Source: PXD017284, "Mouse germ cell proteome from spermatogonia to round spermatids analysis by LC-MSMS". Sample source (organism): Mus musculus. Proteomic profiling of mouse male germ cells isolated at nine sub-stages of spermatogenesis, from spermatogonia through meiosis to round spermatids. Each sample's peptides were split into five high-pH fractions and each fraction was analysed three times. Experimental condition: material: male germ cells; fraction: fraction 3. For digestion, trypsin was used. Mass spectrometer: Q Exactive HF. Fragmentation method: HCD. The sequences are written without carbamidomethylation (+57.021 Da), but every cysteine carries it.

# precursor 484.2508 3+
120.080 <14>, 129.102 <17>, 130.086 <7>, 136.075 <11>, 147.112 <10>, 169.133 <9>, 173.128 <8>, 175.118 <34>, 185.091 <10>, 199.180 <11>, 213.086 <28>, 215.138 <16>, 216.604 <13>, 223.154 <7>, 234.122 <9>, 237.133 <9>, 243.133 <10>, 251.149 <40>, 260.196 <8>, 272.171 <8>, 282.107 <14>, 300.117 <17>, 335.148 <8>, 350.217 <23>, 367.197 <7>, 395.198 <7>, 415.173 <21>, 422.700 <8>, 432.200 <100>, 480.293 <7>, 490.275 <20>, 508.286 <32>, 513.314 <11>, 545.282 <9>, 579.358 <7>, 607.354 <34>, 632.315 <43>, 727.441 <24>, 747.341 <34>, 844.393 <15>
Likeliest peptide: LHVSAVPDSLPCR [99%]
Mods: only the fixed ones | Calculated mass: 1449.7398 Da | Bond coverage: 10 of 12 | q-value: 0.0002 | Organism: Mus musculus | Residues whose order the peaks leave open: L1-H2, S4-A5
Peak identities: y1 = 175.118, internal PD-CO = 185.091, internal PD = 213.086, y3²⁺ = 216.604, a2 = 223.154, internal HV = 237.133, b2 = 251.149, internal PDS-H2O = 282.107, internal PDS = 300.117, y2 = 335.148, b3 = 350.217, y3-NH3 = 415.173, y7²⁺ = 422.700, y3 = 432.200, a5 = 480.293, b5-H2O = 490.275, b5 = 508.286, y4 = 545.282, a6 = 579.358, b6 = 607.354, y5 = 632.315, y6 = 747.341, y7 = 844.393